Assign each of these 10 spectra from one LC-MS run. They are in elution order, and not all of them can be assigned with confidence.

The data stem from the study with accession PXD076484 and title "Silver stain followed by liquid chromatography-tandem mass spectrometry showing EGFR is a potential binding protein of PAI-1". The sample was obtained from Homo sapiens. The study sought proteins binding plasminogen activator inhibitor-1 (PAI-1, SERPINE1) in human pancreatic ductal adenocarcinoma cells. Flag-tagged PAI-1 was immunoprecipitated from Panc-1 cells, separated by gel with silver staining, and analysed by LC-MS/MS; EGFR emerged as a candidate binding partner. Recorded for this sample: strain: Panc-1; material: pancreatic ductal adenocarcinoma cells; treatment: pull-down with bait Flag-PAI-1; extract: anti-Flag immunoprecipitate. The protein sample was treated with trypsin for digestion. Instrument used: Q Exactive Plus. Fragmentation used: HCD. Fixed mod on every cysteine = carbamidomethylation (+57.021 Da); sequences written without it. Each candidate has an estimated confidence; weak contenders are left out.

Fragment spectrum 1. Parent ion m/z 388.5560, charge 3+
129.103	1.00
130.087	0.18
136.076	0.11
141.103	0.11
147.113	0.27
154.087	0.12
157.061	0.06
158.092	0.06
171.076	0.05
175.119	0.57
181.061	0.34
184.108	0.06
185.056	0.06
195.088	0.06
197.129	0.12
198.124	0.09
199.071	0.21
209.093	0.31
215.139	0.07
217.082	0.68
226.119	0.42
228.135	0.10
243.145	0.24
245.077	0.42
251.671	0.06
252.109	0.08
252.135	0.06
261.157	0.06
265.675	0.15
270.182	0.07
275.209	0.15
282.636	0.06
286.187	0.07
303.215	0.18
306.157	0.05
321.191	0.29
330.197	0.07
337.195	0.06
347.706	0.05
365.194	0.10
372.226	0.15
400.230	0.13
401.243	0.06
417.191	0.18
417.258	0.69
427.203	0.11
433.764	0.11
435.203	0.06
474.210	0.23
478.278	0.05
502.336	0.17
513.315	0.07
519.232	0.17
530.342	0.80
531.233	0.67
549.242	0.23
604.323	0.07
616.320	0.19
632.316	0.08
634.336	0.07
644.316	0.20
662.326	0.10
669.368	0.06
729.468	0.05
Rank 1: RDYGGINKLK
How sure: 0.90
Could also be: none in contention
Matched intensity: 31%
Explained peaks:
129.103 y1-H2O
531.233 b5-H2O
147.113 y1
549.242 b5
474.210 b4-H2O
644.316 b6-H2O
130.087 y1-NH3
417.191 b3-H2O
502.336 y4
136.076 imm(Y)
228.135 int GGI
662.326 b6
634.336 a6
251.671 y4++
435.203 b3
729.468 y7

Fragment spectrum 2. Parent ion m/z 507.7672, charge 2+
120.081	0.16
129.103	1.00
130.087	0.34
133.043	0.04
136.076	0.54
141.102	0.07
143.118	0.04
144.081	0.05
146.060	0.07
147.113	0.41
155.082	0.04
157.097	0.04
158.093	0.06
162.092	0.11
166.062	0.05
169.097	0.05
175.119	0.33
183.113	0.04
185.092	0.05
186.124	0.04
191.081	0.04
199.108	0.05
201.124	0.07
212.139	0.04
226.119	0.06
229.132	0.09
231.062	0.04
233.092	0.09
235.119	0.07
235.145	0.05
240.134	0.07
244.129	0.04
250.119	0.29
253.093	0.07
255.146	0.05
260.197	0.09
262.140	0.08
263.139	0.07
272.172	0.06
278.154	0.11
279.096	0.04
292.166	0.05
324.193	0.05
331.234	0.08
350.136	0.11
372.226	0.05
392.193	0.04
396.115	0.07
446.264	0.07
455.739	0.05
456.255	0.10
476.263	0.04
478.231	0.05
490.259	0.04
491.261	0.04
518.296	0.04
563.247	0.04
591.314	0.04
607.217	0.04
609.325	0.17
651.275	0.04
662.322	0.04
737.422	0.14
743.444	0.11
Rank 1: NYKYDALK
How sure: 0.99
Could also be: none in contention
Matched intensity: 50%
Explained peaks:
129.103 y1-H2O
136.076 imm(Y)
147.113 y1
130.087 y1-NH3
250.119 a2
609.325 y5
737.422 y6
350.136 int YDA
260.197 y2
331.234 y3
446.264 y4
478.231 int KYDA
591.314 y5-H2O

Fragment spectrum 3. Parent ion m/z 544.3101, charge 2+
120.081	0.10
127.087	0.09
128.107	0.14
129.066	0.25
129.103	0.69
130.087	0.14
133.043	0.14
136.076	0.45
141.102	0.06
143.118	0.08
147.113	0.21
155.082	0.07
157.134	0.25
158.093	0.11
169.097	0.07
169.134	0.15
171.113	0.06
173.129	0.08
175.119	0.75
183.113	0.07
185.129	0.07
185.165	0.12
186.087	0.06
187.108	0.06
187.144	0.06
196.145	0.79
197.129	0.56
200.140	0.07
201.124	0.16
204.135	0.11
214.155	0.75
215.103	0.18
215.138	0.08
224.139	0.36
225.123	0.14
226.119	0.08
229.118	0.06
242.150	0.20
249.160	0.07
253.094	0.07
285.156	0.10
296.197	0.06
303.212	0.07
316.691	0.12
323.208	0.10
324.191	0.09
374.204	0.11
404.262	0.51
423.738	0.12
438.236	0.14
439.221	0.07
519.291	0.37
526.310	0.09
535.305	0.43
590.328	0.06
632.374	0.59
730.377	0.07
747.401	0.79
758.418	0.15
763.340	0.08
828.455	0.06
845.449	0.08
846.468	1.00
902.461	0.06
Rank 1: QIVDLDTKR
How sure: 0.99
Could also be: none in contention
Matched intensity: 56%
Explained peaks:
846.468 y7
747.401 y6
175.119 y1
214.155 a2
632.374 y5
404.262 y3
535.305 parent-H2O++
519.291 y4
224.139 b2-H2O
242.150 b2
215.103 int VD
201.124 int DL-CO
438.236 b4-H2O
225.123 b2-NH3
316.691 y5++
423.738 y7++
374.204 y6++
158.093 y1-NH3
323.208 b3-H2O
324.191 b3-NH3
439.221 b4-NH3
730.377 y6-NH3
303.212 y2
229.118 int DL
828.455 y7-H2O
187.108 int VD-CO

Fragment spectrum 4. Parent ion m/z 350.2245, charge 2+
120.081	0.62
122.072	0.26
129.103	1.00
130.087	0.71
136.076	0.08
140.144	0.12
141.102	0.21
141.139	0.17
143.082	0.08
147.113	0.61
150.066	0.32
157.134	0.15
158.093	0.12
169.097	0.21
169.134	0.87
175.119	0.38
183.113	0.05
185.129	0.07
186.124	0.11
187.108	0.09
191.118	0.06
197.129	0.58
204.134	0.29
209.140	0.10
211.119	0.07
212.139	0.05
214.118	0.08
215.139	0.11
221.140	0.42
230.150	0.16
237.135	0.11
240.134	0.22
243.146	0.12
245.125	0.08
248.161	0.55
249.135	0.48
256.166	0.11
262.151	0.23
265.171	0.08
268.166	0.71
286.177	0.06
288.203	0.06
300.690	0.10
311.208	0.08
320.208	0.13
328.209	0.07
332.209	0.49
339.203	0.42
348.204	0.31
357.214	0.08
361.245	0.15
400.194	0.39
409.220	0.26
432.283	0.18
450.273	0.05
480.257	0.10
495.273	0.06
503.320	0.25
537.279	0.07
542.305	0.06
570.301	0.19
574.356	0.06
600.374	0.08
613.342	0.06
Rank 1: VPAATLK
How sure: 0.80
Could also be: VPAALTK (confidence 0.15)
Explained peaks for the first candidate:
129.103 y1-H2O
169.134 a2
268.166 b3
130.087 y1-NH3
147.113 y1
197.129 b2
339.203 b4
503.320 y5
240.134 int PAA
432.283 y4
361.245 y3
300.690 y6++
357.214 int AATL
311.208 a4
600.374 y6
286.177 int ATL

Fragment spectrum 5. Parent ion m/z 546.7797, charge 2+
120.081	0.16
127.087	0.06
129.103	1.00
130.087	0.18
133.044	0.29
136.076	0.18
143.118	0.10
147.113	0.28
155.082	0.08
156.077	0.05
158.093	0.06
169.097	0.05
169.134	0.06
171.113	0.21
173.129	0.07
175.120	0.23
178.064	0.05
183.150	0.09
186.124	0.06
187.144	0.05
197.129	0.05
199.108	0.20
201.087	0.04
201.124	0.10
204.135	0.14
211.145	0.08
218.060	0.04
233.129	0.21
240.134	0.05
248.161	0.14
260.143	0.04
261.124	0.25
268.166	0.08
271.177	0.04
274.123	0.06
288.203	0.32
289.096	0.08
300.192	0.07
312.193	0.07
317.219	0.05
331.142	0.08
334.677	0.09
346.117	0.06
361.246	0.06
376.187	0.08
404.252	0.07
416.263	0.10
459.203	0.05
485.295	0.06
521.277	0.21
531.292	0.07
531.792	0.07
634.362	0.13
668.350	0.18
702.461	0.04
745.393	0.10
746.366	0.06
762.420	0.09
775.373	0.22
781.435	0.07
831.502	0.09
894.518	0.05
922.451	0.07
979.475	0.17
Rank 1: LGCQICLTK
How sure: 0.99
Could also be: none in contention
Matched intensity: 42%
Explained peaks:
129.103 y1-H2O
133.044 imm(C(cam))
147.113 y1
171.113 b2
521.277 y4
130.087 y1-NH3
979.475 y8
248.161 y2
634.362 y5
143.118 a2
745.393 y6-NH3
762.420 y6
331.142 b3
922.451 y7
346.117 int GCQ
361.246 y3
459.203 b4

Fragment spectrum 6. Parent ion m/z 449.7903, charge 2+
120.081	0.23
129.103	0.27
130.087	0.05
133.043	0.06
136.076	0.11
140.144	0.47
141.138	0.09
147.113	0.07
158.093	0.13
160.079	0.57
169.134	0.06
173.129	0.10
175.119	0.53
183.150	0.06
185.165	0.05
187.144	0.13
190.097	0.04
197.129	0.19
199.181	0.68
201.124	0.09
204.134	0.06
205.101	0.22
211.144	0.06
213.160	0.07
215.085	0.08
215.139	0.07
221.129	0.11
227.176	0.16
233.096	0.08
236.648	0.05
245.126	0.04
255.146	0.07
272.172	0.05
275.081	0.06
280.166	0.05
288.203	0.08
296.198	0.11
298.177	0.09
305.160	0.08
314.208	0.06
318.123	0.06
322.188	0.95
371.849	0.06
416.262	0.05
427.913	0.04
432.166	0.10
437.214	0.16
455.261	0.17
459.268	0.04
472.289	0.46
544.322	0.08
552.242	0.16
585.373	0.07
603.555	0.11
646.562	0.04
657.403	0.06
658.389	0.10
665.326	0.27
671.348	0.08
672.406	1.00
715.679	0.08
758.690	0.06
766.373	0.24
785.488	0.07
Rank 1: LISLPLSR
How sure: 0.99
Could also be: none in contention
Matched intensity: 36%
Explained peaks:
672.406 y6
199.181 a2
175.119 y1
472.289 y4
455.261 y4-NH3
227.176 b2
158.093 y1-NH3
296.198 b3-H2O
298.177 int SLP
785.488 y7
585.373 y5
314.208 b3
236.648 y4++
280.166 int SLP-H2O
245.126 y2-NH3

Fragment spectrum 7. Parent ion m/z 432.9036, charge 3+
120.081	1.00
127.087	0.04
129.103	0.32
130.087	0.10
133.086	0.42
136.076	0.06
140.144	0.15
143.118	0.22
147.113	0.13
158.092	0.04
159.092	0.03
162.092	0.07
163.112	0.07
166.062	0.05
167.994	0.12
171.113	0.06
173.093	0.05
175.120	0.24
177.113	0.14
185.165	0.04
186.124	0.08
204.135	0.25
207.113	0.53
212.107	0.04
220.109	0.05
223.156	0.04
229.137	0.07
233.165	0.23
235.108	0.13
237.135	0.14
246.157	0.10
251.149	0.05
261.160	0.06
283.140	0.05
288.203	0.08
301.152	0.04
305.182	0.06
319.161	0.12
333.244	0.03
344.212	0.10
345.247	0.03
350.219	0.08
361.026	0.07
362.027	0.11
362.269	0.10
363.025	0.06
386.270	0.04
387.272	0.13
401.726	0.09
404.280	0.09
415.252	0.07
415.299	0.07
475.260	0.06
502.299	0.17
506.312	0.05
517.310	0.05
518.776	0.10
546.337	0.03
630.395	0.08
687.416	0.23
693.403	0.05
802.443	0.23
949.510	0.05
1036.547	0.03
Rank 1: IFSFDGKDVLR
How sure: 0.99
Could also be: none in contention
Matched intensity: 39%
Explained peaks:
120.081 imm(F)
175.120 y1
802.443 y7
687.416 y6
233.165 a2
502.299 y4
387.272 y3
518.776 y9++
344.212 y6++
401.726 y7++
630.395 y5
288.203 y2
475.260 y8++
261.160 b2
949.510 y8
301.152 int DGK
158.092 y1-NH3
1036.547 y9

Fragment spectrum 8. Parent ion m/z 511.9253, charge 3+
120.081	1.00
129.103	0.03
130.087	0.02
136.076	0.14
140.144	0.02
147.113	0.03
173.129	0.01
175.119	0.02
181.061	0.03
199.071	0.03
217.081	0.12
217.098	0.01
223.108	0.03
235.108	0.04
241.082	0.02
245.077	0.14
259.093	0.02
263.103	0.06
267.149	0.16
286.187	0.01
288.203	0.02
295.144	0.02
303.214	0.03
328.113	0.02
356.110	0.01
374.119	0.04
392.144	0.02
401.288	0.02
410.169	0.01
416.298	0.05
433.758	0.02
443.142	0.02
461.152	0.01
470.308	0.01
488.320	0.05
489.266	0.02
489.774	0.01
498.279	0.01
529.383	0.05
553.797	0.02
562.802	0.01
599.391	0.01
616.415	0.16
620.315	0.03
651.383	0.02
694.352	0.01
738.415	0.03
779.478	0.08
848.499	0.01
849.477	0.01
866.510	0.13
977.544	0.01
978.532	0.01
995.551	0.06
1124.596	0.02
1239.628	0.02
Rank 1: FFDEESYSLLRK
How sure: 0.99
Could also be: none in contention
Matched intensity: 89%
Explained peaks:
120.081 imm(F)
267.149 a2
616.415 y5
136.076 imm(Y)
245.077 int DE
866.510 y7
217.081 int ES
779.478 y6
995.551 y8
263.103 int FD
416.298 y3
529.383 y4
374.119 int DEE
235.108 int FD-CO
303.214 y2
620.315 y10++
129.103 y1-H2O
199.071 int ES-H2O
147.113 y1
553.797 y9-H2O++
1124.596 y9
295.144 b2
259.093 int EE
130.087 y1-NH3
392.144 int FDE
241.082 int EE-H2O
1239.628 y10
433.758 y7++
977.544 y8-H2O
498.279 y8++
461.152 int DEES
410.169 b3
849.477 y7-NH3
562.802 y9++
848.499 y7-H2O
978.532 y8-NH3
599.391 y5-NH3
356.110 int DEE-H2O
470.308 int SLLR
286.187 y2-NH3

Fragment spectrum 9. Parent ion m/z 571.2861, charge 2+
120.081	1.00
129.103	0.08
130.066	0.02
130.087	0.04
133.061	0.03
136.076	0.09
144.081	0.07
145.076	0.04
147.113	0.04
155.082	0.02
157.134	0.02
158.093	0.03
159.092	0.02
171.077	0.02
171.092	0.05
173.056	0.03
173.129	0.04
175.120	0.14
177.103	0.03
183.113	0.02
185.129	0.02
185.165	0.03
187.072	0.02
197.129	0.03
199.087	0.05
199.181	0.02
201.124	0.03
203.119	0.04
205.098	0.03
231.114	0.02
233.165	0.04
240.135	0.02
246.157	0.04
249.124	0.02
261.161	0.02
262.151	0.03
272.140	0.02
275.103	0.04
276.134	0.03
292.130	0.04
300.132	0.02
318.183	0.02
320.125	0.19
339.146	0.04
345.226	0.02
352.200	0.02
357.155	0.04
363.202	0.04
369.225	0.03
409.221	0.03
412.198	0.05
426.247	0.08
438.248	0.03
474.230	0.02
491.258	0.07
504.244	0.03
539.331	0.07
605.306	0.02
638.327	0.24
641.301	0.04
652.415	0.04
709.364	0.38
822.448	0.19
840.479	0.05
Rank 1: DGFLAFQTSR
How sure: 0.99
Could also be: none in contention
Matched intensity: 63%
Explained peaks:
120.081 imm(F)
709.364 y6
638.327 y5
822.448 y7
320.125 b3
175.120 y1
491.258 y4
233.165 int FL-CO
292.130 a3
363.202 y3
276.134 int FQ
158.093 y1-NH3
173.056 b2
177.103 int GF-CO
262.151 y2
504.244 b5
205.098 int GF
318.183 int GFL
185.129 int LA
157.134 int LA-CO
261.161 int FL
474.230 y4-NH3

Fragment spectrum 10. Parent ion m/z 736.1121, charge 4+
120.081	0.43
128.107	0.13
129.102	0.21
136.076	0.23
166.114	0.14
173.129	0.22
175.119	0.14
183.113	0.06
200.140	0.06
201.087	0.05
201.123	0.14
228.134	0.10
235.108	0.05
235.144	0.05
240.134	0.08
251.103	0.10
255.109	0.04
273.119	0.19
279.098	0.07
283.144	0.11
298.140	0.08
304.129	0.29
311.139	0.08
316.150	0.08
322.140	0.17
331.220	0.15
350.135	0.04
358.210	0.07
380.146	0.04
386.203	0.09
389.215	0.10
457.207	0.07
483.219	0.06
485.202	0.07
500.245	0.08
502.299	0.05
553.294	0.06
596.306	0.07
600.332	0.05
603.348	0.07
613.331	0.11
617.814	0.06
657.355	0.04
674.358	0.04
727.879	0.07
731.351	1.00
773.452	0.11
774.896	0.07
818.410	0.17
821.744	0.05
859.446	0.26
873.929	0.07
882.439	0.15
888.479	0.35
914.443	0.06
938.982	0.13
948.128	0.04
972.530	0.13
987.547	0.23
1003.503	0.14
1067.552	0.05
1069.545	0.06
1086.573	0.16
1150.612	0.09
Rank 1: VTDYAEEKEIQSSNLETAMSVIGDRR
How sure: 0.99
Could also be: none in contention
Matched intensity: 30%
Explained peaks:
136.076 imm(Y)
173.129 a2
818.410 y15++
331.220 y2
882.439 y16++
1003.503 y18++
166.114 y2++
201.123 b2
175.119 y1
938.982 y17++
298.140 b3-H2O
316.150 b3
873.929 y16-NH3++
774.896 y14++
183.113 b2-H2O
914.443 y24+++
617.814 y11++
553.294 y10++
1067.552 y19++
821.744 y22+++
350.135 int DYA
674.358 y12++
948.128 y25+++
380.146 int TDY